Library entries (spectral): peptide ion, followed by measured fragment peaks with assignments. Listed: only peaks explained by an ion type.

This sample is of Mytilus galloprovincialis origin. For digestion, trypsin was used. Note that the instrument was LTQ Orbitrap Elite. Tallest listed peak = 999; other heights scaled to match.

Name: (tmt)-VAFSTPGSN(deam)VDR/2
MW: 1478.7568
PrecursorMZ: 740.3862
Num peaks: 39
112.087 45 imm(R-NH3)
120.081 112 imm(F)
155.081 37 int PG
158.092 91 y1-NH3
175.119 752 y1
187.108 65 int N(deam)V-CO
199.108 22 int TP
215.103 30 int N(deam)V
217.098 30 int FS-H2O
230.170 999 cleaved tag
235.108 39 int FS
242.114 57 int PGS
273.120 173 y2-NH3
290.146 89 y2
301.244 319 a1
329.239 318 b1
357.141 130 int PGSN(deam)
372.188 58 y3-NH3
372.281 39 a2
389.214 833 y3
400.276 298 b2
456.209 65 int PGSN(deam)V
486.230 47 y4-H2O
487.213 58 y4-NH3
504.241 149 y4
519.349 59 a3
547.345 231 b3
571.236 37 int PGSN(deam)VD
606.381 46 a4
616.367 44 b4-H2O
634.376 238 b4
707.433 63 a5
717.415 46 b5-H2O
728.320 99 y7-NH3
735.425 139 b5
745.348 165 y7
933.430 63 y9
1151.533 114 y11
1479.761 79 prec
Estimated confidence: high, 99%

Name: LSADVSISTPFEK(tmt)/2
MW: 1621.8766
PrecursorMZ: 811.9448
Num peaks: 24
173.128 265 a2
183.113 178 b2-H2O
201.123 328 b2
230.170 445 cleaved tag
254.150 133 b3-H2O
270.144 74 int SIS-H2O
272.160 32 b3
274.103 449 int SAD
284.124 118 int DVS-H2O
286.139 44 int ADV
288.155 46 int SIS
302.135 65 int DVS
369.175 41 b4-H2O
373.172 106 int SADV
376.276 332 y1
387.187 292 b4
468.244 20 b5-H2O
487.307 20 y2-H2O
505.318 245 y2
555.274 29 b6-H2O
652.385 187 y3
749.439 999 y4
850.489 162 y5
937.518 295 y6
Estimated confidence: high, 99%

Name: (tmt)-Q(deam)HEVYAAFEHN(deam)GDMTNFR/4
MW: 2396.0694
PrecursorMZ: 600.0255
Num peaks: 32
102.055 298 imm(E)
110.071 948 imm(H)
120.081 452 imm(F)
136.076 634 imm(Y)
158.093 61 y1-NH3
175.120 164 y1
207.113 138 int YA-CO
230.170 236 cleaved tag
235.109 135 int YA
249.099 67 int HE-H2O
249.123 72 int FE-CO
253.094 91 int HN(deam)
267.110 142 int HE
277.119 82 int FE
288.084 86 int N(deam)GD
313.161 80 b3++
331.219 102 a1
359.213 716 b1
362.696 142 b4++
419.207 103 y3-NH3
444.226 65 b5++
468.279 222 a2
496.272 999 b2
537.278 95 y4
546.730 64 y9++
625.316 582 b3
668.318 147 y5
724.383 123 b4
840.367 382 y7
937.382 136 y8-H2O
955.396 602 y8
1092.449 111 y9
Estimated confidence: high, 99%